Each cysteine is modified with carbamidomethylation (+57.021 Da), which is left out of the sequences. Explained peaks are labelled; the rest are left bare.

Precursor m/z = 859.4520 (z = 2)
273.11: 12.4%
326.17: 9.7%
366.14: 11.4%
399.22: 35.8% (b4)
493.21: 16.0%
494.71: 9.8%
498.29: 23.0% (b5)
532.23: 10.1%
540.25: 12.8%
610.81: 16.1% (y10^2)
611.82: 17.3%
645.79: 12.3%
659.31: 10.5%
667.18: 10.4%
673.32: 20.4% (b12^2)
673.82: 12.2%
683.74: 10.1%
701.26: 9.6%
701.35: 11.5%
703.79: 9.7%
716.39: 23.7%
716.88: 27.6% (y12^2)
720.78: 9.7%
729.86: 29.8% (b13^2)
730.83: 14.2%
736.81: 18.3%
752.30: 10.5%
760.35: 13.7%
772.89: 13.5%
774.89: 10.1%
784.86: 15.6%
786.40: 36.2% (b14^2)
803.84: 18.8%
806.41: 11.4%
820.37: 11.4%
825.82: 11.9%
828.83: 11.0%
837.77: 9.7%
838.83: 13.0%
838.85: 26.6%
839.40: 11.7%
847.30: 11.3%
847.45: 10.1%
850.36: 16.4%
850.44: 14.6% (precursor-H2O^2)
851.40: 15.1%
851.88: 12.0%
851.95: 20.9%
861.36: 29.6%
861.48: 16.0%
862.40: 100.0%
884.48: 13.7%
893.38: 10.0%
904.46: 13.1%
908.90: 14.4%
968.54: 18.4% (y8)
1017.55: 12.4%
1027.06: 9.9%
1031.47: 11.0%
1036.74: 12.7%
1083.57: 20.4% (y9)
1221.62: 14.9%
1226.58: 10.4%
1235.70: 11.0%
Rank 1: GIDLVHDTVEHELIK - high
Elemental formula: C76H124N20O25 | Cleavages seen: 8 of 14 | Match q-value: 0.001 | Specificity: one end was not made by the enzyme | Residues whose order the peaks leave open: G1-D3, T8-E12

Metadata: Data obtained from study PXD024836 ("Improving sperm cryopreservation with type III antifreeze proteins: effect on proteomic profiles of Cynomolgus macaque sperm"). Sample details: organism: Macaca fascicularis; material: sperm. Proteins were subjected to digestion with trypsin. Spectrometer: timsTOF Pro.